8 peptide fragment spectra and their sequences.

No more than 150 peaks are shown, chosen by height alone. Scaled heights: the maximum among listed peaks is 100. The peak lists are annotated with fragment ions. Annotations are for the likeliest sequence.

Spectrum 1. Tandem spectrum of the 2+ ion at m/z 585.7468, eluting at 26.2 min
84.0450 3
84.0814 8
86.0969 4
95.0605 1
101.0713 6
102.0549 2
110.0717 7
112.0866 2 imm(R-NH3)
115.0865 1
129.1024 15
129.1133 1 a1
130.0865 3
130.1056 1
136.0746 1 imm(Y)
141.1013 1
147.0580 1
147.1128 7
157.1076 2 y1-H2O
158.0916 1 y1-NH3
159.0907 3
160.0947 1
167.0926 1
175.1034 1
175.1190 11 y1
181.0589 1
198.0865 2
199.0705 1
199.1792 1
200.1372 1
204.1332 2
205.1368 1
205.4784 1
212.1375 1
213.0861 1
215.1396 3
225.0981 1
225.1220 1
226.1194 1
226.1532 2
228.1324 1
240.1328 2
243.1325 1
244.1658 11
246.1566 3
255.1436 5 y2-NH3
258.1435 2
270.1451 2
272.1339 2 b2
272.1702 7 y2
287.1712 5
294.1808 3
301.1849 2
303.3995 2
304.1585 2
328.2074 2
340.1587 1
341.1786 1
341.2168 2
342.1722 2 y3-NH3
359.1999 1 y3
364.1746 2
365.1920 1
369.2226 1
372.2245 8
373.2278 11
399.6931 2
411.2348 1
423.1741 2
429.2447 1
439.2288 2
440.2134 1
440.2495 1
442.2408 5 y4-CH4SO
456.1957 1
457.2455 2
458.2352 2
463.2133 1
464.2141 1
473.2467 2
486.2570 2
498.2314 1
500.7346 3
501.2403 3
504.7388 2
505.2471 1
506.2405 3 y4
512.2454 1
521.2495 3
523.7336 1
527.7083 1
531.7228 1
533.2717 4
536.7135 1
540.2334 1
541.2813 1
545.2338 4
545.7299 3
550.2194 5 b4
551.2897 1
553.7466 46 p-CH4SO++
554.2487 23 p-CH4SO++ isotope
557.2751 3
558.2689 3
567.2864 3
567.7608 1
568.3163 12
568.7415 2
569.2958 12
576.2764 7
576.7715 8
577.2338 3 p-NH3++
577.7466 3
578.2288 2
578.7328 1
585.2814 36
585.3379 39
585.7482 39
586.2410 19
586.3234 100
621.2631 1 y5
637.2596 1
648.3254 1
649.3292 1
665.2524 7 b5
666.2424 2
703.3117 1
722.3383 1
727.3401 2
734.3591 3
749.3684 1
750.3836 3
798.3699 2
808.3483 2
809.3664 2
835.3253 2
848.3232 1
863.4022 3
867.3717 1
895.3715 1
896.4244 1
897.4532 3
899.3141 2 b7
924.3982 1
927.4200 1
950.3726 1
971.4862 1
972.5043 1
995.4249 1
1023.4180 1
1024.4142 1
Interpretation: RDYDDM[+15.9949]SPR (probable)
Backbone bonds with an ion: 6 of 8
Source protein: Heterogeneous nuclear ribonucleoprotein K (HNRNPK, P61978)
Order not shown by the fragments: R1-D2, Y3-D4

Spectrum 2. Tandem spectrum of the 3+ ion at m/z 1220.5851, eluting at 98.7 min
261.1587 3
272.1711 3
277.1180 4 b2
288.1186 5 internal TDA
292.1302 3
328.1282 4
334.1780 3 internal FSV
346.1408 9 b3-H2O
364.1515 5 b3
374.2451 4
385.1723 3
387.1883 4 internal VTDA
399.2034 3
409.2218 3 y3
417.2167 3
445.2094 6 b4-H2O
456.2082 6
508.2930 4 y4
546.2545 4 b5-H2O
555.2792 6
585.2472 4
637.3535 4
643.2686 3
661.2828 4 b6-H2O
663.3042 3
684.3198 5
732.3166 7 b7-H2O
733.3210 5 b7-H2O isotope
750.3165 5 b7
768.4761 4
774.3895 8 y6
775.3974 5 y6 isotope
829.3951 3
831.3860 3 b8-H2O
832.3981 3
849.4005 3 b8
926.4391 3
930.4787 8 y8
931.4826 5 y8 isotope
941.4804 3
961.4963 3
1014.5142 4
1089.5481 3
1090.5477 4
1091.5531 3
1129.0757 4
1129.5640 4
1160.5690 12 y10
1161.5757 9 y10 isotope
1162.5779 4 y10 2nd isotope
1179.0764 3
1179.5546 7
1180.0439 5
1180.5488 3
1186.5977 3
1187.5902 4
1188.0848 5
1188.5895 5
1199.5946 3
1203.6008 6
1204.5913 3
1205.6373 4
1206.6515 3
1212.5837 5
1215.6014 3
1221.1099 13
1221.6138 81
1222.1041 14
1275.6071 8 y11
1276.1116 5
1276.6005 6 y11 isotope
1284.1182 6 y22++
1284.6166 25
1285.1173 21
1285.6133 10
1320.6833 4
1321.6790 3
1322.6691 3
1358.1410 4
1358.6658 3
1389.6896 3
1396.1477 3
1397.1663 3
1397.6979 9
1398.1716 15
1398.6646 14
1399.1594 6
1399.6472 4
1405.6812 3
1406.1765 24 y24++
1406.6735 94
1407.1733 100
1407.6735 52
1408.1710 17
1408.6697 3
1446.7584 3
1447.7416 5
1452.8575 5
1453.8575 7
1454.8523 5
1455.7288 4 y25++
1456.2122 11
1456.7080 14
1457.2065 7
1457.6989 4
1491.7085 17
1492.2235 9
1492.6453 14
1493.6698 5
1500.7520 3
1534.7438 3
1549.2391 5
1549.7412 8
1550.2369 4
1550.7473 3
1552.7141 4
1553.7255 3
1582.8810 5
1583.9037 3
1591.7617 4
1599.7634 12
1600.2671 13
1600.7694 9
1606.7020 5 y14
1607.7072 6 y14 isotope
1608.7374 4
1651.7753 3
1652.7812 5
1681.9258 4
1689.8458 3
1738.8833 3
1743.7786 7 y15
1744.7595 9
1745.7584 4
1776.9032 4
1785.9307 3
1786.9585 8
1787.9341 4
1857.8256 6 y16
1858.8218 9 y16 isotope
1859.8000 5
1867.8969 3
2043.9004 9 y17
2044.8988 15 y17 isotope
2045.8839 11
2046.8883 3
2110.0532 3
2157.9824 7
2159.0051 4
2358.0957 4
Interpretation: EFSVTDAVPFPISLIWNHDSEDTEGVHEVFSR (probable)
Backbone bonds with an ion: 15 of 31
Source protein: Heat shock protein 105 kDa (HSPH1, Q92598)
Order not shown by the fragments: E1-F2, V4-A7, P9-F10, P11-I15, D19-E21, T23-E24, G25-V26, H27-E28, F30-R32

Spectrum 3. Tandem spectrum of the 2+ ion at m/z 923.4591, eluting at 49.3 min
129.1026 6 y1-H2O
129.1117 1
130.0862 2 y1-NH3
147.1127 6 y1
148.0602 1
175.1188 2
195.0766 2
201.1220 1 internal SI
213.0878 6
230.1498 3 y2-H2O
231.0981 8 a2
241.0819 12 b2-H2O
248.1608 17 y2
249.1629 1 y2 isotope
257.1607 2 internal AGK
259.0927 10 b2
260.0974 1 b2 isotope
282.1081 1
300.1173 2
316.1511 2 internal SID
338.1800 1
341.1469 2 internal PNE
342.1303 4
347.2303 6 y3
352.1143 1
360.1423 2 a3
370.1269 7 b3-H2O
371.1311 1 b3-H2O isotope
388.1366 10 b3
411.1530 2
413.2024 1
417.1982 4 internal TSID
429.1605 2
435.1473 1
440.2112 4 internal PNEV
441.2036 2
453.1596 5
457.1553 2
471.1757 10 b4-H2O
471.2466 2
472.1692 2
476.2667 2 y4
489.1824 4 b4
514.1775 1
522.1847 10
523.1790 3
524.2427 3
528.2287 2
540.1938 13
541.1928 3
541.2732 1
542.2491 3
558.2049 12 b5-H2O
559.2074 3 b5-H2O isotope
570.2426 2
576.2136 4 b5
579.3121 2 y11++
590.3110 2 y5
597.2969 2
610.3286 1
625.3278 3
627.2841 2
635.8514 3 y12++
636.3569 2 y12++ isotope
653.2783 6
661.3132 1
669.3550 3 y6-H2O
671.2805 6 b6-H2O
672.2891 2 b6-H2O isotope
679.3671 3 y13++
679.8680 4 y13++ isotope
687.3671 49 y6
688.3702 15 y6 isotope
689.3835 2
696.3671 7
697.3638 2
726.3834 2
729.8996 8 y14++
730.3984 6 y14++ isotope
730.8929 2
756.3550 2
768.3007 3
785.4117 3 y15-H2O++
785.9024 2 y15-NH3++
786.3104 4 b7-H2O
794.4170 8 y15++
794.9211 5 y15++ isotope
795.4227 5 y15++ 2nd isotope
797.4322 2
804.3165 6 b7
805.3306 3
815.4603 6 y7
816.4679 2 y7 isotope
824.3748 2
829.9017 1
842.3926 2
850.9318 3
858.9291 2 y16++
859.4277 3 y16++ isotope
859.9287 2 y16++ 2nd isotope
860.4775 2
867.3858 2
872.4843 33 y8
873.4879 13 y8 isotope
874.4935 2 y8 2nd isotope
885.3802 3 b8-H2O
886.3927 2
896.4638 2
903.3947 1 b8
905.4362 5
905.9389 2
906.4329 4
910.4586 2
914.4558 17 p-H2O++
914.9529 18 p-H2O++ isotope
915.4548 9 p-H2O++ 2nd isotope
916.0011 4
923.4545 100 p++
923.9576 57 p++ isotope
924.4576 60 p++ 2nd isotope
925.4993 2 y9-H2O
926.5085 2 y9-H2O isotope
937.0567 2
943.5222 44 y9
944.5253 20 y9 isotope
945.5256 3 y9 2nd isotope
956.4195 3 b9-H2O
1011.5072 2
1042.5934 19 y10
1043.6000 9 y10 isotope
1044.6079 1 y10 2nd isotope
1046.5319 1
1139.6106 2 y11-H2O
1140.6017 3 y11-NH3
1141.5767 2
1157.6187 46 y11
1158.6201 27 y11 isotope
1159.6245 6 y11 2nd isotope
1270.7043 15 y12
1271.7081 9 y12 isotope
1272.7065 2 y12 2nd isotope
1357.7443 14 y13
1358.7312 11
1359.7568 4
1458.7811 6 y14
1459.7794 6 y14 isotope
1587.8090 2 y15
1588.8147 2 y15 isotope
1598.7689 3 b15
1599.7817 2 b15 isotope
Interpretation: EEETSIDVAGKPNEVTK (secure)
Backbone bonds with an ion: 16 of 16
Source protein: Monocarboxylate transporter 1 (SLC16A1, P53985)
Order not shown by the fragments: none

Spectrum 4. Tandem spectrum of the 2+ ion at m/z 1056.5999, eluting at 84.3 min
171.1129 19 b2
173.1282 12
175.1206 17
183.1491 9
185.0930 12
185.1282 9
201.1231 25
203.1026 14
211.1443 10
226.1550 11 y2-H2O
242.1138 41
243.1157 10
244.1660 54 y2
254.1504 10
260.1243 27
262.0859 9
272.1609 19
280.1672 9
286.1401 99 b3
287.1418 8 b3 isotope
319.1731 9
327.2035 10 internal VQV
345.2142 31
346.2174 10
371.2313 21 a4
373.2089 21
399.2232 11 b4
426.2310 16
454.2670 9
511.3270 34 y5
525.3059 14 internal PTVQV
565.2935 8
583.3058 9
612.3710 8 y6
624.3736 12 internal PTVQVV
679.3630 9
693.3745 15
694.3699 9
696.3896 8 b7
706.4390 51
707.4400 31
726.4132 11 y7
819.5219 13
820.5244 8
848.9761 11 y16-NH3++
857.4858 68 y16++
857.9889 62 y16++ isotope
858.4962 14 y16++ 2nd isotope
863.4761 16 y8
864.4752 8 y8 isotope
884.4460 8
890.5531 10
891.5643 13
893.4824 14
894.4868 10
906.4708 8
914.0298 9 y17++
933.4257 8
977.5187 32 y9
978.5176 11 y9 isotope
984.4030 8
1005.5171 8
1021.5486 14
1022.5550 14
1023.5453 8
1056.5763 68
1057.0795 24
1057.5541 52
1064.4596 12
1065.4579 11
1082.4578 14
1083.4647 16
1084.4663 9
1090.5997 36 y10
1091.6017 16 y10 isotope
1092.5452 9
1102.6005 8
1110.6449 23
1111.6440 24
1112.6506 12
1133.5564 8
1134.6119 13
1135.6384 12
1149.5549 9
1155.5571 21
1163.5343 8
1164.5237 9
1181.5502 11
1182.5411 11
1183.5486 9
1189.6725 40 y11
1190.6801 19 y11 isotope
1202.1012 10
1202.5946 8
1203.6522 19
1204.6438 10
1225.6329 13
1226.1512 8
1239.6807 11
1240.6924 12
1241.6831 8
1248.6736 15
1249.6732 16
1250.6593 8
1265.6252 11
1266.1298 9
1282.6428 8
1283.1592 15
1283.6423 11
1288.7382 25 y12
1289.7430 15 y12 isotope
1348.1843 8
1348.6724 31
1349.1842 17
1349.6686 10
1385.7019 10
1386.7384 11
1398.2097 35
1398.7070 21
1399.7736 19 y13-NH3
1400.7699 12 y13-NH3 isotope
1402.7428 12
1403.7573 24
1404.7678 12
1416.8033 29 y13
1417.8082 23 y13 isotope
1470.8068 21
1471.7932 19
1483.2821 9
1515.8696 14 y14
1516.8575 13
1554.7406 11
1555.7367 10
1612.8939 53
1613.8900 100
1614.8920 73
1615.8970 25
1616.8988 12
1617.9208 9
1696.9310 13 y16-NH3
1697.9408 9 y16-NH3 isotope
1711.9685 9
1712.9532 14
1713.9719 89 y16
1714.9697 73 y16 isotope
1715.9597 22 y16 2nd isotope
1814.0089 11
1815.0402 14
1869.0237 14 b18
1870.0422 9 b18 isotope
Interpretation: GLDIPTVQVVINHNTPGLPK (secure)
Backbone bonds with an ion: 14 of 19
Source protein: Probable ATP-dependent RNA helicase DDX49 (DDX49, Q9Y6V7)
Order not shown by the fragments: G1-L2, P5-T6, P16-L18, P19-K20

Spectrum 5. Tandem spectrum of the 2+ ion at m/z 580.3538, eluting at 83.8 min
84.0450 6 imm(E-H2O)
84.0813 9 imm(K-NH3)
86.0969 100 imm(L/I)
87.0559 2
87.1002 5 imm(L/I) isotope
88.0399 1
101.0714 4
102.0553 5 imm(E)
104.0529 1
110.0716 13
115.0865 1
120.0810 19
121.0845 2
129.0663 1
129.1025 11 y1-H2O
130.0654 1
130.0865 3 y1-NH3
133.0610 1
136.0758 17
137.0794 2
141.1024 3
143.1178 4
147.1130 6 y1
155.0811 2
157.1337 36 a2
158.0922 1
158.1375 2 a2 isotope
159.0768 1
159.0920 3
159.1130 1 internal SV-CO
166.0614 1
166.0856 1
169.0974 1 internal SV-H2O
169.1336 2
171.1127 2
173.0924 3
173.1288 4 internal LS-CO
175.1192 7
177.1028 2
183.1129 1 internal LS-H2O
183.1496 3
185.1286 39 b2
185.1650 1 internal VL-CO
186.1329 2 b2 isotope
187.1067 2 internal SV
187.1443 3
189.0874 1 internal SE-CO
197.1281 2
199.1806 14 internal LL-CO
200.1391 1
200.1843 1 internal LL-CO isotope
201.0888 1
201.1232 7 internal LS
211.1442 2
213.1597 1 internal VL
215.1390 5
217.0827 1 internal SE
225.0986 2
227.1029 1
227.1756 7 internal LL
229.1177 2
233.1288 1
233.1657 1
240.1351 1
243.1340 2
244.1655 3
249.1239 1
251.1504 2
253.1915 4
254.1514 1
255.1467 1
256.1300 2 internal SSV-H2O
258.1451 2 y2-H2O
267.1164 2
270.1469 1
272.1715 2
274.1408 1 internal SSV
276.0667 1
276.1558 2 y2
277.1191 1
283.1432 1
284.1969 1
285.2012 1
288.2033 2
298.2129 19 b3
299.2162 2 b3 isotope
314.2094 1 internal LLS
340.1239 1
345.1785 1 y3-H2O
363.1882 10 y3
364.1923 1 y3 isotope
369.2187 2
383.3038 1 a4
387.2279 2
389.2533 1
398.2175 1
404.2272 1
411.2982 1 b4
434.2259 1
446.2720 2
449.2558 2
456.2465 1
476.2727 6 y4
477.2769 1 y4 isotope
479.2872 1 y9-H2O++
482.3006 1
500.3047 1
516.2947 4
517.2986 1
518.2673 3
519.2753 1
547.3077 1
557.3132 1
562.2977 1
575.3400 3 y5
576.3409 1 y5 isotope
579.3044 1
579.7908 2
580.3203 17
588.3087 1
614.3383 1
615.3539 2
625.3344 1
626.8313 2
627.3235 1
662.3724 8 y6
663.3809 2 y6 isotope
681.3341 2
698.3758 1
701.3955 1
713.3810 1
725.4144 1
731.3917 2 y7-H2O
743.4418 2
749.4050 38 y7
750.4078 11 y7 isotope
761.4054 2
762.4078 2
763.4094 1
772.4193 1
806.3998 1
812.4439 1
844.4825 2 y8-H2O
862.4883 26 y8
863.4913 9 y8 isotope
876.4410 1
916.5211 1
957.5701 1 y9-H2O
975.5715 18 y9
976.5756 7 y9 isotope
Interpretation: ALLLSSVLSEK (secure)
Backbone bonds with an ion: 9 of 10
Source protein: Zinc finger E-box-binding homeobox 2 (ZEB2, O60315)
Order not shown by the fragments: A1-L2

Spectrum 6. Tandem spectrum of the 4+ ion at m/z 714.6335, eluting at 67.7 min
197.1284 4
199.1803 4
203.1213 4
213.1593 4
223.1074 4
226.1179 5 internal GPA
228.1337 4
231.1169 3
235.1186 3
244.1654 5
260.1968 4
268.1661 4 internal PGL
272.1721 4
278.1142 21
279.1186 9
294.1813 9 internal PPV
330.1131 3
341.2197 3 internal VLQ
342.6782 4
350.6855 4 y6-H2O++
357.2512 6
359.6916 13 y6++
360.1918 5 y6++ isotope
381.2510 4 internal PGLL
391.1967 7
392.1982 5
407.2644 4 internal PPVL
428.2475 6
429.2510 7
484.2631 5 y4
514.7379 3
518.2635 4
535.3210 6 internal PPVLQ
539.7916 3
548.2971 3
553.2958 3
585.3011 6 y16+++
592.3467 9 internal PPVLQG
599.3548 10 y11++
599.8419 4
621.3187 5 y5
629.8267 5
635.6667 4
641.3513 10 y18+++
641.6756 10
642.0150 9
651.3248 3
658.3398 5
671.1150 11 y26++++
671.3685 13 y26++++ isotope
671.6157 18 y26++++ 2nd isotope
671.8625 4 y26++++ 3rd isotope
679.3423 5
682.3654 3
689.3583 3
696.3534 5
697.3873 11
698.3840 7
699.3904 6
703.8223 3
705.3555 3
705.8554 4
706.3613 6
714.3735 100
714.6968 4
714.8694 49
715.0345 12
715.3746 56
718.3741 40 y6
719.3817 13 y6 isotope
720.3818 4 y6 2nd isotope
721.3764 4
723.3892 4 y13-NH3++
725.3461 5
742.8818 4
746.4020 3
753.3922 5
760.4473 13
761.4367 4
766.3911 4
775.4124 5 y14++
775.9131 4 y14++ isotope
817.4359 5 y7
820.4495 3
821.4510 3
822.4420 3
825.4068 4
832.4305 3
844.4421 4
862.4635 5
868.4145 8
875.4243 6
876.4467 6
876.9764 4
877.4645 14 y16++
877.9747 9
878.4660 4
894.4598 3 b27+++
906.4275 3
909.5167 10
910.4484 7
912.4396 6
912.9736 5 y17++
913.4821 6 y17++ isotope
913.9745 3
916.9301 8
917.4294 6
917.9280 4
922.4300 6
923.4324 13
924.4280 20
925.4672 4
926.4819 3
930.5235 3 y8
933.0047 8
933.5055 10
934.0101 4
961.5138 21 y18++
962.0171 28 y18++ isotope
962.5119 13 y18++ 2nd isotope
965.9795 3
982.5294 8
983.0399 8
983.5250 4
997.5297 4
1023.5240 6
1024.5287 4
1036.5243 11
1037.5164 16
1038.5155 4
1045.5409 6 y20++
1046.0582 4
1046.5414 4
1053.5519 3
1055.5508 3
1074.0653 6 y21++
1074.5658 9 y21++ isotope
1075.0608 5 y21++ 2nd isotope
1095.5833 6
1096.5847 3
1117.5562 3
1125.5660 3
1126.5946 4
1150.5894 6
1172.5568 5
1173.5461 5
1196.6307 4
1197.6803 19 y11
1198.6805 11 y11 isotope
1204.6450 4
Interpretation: SSPPVLQGPAPAGFSQHPGLLVPHTHAR (probable)
Backbone bonds with an ion: 14 of 27
Source protein: Protein transport protein Sec16A (SEC16A, O15027)
Order not shown by the fragments: P3-Q7, P9-A10, G13-F14, S15-H17, P18-L20, T25-A27

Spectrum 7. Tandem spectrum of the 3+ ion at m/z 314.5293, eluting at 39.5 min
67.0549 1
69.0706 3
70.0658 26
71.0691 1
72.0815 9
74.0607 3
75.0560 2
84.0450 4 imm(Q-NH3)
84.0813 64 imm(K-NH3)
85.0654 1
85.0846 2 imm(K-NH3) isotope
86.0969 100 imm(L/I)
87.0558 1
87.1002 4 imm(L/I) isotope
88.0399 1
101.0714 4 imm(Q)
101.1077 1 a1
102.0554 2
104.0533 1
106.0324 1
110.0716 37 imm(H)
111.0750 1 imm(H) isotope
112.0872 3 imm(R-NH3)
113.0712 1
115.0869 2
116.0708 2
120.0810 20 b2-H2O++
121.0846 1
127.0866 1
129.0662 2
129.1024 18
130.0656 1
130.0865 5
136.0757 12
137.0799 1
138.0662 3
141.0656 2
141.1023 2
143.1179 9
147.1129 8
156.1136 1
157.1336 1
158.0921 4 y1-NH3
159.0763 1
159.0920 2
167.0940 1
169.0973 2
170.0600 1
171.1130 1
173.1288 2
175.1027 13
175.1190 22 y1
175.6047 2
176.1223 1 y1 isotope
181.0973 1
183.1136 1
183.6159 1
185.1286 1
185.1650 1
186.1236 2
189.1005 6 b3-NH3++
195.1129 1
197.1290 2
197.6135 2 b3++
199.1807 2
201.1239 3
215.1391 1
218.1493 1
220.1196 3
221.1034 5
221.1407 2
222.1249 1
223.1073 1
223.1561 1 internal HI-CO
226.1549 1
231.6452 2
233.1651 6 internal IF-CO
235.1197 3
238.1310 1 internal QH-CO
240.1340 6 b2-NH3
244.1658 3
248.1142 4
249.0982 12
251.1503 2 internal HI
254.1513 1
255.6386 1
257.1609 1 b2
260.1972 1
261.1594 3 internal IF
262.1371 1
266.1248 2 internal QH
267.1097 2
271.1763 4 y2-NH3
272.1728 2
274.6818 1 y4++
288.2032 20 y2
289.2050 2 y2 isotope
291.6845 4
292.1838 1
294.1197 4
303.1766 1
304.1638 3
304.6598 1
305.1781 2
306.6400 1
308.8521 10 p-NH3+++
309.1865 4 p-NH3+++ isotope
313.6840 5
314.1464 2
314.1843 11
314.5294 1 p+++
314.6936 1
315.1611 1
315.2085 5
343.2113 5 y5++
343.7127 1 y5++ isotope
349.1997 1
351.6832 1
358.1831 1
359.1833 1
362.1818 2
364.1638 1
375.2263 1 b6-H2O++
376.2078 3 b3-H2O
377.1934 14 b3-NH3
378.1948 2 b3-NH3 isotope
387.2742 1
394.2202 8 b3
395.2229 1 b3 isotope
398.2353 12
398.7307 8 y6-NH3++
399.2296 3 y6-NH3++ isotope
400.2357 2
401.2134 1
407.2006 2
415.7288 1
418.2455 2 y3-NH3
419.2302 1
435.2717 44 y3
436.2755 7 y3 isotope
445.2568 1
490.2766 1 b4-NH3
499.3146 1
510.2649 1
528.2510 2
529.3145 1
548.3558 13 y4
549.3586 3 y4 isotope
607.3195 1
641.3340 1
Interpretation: KQHIFLR (secure)
Backbone bonds with an ion: 5 of 6
Source protein: Inositol 1,4,5-trisphosphate-gated calcium channel ITPR2 (ITPR2, Q14571)
Order not shown by the fragments: K1-Q2

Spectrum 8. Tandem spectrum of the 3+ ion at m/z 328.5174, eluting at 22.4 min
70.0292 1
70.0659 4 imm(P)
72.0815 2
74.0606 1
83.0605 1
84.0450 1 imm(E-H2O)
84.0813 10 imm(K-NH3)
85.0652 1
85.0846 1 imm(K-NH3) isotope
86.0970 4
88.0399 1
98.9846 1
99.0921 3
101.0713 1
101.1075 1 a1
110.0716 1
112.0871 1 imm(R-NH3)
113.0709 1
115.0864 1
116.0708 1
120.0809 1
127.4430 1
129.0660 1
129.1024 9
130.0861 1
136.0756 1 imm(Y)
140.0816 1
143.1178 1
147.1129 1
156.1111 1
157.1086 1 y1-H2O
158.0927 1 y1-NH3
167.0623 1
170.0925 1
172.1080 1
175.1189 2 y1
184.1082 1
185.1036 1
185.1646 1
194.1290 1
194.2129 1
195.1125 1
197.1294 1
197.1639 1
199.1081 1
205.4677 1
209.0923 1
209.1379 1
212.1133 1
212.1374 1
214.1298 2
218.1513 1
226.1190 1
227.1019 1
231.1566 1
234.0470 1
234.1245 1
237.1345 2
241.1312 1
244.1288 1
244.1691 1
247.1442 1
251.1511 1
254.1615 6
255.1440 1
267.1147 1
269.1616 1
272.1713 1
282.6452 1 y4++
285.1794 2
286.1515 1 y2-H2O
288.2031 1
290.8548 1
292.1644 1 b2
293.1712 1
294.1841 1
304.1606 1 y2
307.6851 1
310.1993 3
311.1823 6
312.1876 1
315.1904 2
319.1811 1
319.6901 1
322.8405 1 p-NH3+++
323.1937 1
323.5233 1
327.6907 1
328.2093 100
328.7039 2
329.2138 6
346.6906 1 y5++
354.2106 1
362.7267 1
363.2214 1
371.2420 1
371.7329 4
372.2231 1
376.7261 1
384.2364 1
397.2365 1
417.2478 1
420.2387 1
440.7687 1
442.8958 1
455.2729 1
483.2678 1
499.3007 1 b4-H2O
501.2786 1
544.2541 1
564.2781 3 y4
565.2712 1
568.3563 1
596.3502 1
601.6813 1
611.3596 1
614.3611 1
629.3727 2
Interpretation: KYKPYER (probable)
Backbone bonds with an ion: 4 of 6
Source protein: Endoribonuclease Dicer (DICER1, Q9UPY3)
Order not shown by the fragments: K1-Y2, P4-Y5

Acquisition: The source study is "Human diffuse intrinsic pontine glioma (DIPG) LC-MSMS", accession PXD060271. Organism(s): Homo sapiens. The digestion used trypsin. Acquired on Q Exactive HF with HCD.